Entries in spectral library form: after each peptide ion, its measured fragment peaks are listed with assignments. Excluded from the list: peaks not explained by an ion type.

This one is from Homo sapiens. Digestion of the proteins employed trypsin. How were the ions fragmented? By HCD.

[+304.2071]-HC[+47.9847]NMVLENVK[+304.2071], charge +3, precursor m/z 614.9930
354.1588 <1000> b(3)(2+)
451.3204 <334> y(1)
707.3093 <212> b(3)
442.2736 <140> b(1)
110.0712 <117> H immonium
664.4305 <104> y(3)
838.3502 <91> b(4)
550.3879 <79> y(2)
297.1374 <77> b(2)(2+)
593.2668 <70> b(2)
793.4730 <62> y(4)
419.6790 <56> b(4)(2+)
305.2145 <56> whole tag
906.5566 <55> y(5)
679.3136 <42> a(3)
243.1337 <37> internal LE
215.1387 <28> internal LE-28
776.4500 <25> y(4)-17
357.1761 <23> internal LEN
775.4622 <22> y(4)-18
Probability: 90%

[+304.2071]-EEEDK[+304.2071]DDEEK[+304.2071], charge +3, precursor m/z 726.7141
824.4348 <1000> y(4)
807.3690 <840> b(4)
709.4068 <796> y(3)
939.4600 <472> y(5)
451.3212 <467> y(1)
735.3687 <446> b(7)(2+)
305.2153 <437> whole tag
677.8478 <400> b(6)(2+)
434.2580 <384> b(1)
686.3849 <299> y(6)(2+)
580.3630 <246> y(2)
692.3414 <214> b(3)
563.3008 <214> b(2)
620.3406 <148> b(5)(2+)
Probability: 99%

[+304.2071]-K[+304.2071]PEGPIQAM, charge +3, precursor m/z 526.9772
510.8208 <1000> b(4)(2+)
369.2632 <331> b(1)(2+)
150.0581 <285> y(1)
615.8899 <154> b(6)(2+)
482.3099 <148> b(3)(2+)
221.0952 <96> y(2)
559.3486 <93> b(5)(2+)
305.2148 <82> whole tag
501.8178 <55> b(4)-18(2+)
155.0813 <51> internal GP
679.9200 <47> b(7)(2+)
331.1439 <42> y(3)-18
737.5189 <42> b(1)
284.1233 <32> internal PEG
Probability: 99%